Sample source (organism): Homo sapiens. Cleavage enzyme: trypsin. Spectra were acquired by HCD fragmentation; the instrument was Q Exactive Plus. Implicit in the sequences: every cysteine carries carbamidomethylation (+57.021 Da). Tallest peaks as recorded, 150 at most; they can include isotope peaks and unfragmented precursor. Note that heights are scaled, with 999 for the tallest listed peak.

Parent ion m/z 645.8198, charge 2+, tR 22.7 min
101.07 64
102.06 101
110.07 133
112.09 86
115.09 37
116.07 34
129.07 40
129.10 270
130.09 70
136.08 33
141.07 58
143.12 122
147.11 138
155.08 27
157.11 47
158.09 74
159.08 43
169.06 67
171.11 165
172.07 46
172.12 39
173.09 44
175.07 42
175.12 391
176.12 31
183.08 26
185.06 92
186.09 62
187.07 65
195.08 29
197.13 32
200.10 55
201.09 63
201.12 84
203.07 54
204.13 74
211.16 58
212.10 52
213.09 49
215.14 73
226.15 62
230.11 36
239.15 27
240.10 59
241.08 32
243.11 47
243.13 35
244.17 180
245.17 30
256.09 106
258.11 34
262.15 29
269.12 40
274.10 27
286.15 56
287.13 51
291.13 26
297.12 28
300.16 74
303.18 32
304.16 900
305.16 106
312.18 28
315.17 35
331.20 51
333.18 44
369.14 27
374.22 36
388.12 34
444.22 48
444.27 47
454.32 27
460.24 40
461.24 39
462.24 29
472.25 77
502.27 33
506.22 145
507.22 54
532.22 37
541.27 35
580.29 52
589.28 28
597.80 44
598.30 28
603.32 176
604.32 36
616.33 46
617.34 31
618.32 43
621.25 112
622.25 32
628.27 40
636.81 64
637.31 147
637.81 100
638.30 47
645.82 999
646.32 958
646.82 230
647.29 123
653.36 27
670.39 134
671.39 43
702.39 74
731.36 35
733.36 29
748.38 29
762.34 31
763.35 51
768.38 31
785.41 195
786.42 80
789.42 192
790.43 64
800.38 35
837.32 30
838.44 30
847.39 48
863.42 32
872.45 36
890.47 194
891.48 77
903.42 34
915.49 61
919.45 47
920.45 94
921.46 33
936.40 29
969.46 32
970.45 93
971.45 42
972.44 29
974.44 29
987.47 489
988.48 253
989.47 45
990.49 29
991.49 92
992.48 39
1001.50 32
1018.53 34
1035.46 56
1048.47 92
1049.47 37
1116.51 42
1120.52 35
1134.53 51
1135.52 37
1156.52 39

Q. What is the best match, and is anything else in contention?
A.
1. RVVVTDDSDER - very high

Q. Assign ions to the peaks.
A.
y1 175.12
y2 304.16
y4 506.22
y5 621.25
y7 837.32
y8 936.40
y9 1035.46
y10 1134.53
b4 454.32
b6 670.39
b7 785.41
b8 872.45
b9 987.47
b10 1116.51
y1-H2O 157.11
y1-NH3 158.09
y2-H2O 286.15
y2-NH3 287.13
b2-NH3 239.15
b6-NH3 653.36
b7-NH3 768.38
b9-H2O 969.46
b9-NH3 970.45
precursor-H2O 2+ 636.81
precursor-NH3 2+ 637.31
precursor 2+ 645.82
Imm-E 102.06
Imm-R-NH3 112.09
y1 isotope 176.12
y2 isotope 305.16
y4 isotope 507.22
y5 isotope 622.25
precursor-NH3 2+ isotope 637.81
precursor 2+ isotope 646.32
precursor 2+ 2nd isotope 646.82
b6 isotope 671.39
b7 isotope 786.42
b9-NH3 isotope 971.45
b9 isotope 988.48
b9 2nd isotope 989.47

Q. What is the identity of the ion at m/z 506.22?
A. mz=506.22; ion=y4; description=the last 4 residues (SDER), charge 1+

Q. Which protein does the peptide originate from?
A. Myb-binding protein 1A (MYBBP1A, Q9BQG0), residues 704 to 714.